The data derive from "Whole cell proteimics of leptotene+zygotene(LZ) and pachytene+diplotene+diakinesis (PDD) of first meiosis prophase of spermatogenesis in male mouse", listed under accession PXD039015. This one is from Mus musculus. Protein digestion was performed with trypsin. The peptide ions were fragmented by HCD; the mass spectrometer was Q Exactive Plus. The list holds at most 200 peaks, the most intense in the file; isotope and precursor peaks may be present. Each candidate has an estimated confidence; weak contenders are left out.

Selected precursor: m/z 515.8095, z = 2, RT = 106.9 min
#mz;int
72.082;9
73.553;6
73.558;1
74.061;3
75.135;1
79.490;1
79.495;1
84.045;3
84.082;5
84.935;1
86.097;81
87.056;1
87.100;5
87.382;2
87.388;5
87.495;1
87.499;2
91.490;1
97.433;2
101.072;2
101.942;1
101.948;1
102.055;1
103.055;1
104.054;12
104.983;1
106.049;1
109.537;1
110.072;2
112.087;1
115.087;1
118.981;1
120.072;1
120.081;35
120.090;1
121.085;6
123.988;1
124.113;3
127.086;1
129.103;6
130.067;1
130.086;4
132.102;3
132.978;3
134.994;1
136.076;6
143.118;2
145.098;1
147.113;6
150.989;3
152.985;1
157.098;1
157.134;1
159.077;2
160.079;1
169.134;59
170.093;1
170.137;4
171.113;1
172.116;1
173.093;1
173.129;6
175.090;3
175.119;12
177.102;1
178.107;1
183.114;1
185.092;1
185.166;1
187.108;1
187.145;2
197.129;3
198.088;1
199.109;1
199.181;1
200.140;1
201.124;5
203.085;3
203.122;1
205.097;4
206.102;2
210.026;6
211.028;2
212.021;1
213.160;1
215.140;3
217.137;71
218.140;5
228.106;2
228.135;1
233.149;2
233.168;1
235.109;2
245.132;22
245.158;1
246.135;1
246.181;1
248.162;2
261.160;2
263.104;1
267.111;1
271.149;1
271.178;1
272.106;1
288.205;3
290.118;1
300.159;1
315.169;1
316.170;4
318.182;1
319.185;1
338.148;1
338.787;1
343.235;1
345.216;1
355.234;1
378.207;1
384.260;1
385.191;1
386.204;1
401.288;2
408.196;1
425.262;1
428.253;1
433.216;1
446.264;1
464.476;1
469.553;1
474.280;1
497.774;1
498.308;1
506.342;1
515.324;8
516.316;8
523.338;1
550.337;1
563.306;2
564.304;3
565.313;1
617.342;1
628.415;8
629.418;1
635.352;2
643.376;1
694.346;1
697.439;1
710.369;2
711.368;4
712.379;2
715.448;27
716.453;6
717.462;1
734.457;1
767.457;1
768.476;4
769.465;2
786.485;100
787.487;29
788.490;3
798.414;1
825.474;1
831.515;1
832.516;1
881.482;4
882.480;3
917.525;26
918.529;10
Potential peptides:
* IMASLNLLR [99%]
Mods: none
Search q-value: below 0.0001
Source protein: Glomulin (Glmn, Q8BZM1)
Residues whose order the peaks leave open: L5-N6
Annotation: y1+ 175.119 | y2+ 288.205 | y3+ 401.288 | y5+ 628.415 | y6+ 715.448 | y7+ 786.485 | y8+ 917.525 | b2+ 245.132 | b3+ 316.170 | y2-NH3+ 271.178 | y3-NH3+ 384.260 | y4-NH3+ 498.308 | y6-H2O+ 697.439 | y7-H2O+ 768.476 | y7-NH3+ 769.465 | b4-H2O+ 385.191 | a2+ 217.137 | int AS 159.077 | int SL-CO 173.129 | int MA-CO 175.090 | int SL-H2O 183.114 | int LN-CO 200.140 | int SL 201.124 | int MA 203.085 | int LN 228.135 | int MAS-H2O 272.106 | int MAS 290.118 | int SLN 315.169 | int ASLN 386.204 | int SLNL 428.253 | imm. L/I 86.097 | imm. N 87.056 | imm. M 104.054 | imm. R-NH3 112.087 | imm. L/I 13C 87.100 | a2+ 13C 218.140 | b2+ 13C 246.135 | y5+ 13C 629.418 | y6+ 13C 716.453 | y6+ 13C2 717.462 | y7+ 13C 787.487 | y7+ 13C2 788.490 | y8+ 13C 918.529